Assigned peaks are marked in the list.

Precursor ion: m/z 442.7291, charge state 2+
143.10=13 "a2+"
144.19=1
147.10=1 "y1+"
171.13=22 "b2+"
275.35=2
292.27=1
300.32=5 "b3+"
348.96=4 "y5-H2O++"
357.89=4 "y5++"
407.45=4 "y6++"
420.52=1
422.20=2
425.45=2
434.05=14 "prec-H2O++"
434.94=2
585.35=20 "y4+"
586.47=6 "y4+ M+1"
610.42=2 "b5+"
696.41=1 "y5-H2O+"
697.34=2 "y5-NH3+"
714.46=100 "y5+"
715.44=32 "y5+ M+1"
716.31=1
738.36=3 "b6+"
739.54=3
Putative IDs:
* AVEFYQK (prob. 0.99)
Modifications: none | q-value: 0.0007 | Observed mass: 883.444 Da | Order not shown by the fragments: F4-Y5

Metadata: Organisms in this study: Bathymodiolus thermophilus and Bathymodiolus azoricus. Conditions of this sample: material: gill tissue. The digestion used trypsin. Fragments were measured at unit resolution, so match them within 0.5 m/z.